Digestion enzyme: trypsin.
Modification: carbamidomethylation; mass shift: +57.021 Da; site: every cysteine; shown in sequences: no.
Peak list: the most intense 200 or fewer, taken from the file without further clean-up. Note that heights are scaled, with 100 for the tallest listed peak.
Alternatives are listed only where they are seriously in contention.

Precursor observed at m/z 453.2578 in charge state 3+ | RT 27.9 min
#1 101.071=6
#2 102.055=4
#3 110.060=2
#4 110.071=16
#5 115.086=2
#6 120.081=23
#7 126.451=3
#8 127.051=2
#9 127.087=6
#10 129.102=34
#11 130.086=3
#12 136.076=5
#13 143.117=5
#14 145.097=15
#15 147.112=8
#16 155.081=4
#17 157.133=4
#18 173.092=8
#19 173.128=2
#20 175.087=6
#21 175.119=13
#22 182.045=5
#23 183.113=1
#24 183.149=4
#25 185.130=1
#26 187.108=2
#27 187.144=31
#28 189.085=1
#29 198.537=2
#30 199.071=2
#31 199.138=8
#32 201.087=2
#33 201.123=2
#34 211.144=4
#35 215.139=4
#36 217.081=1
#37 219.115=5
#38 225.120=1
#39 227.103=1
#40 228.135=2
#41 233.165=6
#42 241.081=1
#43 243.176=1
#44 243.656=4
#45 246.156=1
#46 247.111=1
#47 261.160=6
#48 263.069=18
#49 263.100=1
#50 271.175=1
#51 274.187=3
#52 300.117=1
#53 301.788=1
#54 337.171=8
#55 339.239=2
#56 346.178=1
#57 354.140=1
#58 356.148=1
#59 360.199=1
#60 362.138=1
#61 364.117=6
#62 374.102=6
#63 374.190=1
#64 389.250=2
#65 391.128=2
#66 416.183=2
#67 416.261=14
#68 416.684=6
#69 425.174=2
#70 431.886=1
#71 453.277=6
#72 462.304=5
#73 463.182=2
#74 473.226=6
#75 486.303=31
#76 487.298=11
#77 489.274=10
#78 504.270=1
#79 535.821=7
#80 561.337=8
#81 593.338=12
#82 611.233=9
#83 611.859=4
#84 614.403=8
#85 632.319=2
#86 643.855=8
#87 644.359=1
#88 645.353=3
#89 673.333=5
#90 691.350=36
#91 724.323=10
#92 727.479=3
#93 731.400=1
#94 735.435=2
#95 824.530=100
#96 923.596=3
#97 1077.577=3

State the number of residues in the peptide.
Residues: 12.

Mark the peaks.
175.12: y1 +R, 389.25: y3 +IT, 486.30: y4 +P, 243.66: y4²⁺, 614.40: y5 +K, 727.48: y6 +I, 824.53: y7 +P, 923.60: y8 +V, 462.30: y8²⁺, 535.82: y9²⁺ +M[Oxidation], 593.34: y10²⁺ +D, 643.86: y11²⁺ +T, 173.09: b2 +AT, 561.34: y10-CH4SO²⁺, 611.86: y11-CH4SO²⁺, 155.08: b2-H2O, 145.10: a2, 339.24: internal-PIK, 362.14: internal-DM[Oxidation]V, 364.12: internal-TDM[Oxidation], 463.18: internal-TDM[Oxidation]V, 644.36: y11²⁺ 13C

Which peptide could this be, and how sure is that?
ATDM[Oxidation]VPIKPITR (prob. 90%)

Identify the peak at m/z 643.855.
The ion y11²⁺ gives the peak at m/z 643.855; it corresponds to the last 11 residues (TDMVPIKPITR), charge 2+.

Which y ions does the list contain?
y1, y3, y4, y5, y6, y7, y8, y9, y10 and y11.

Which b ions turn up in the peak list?
b2.

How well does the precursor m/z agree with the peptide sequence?
The m/z calculates to 453.2551, so the error is +5.9 ppm.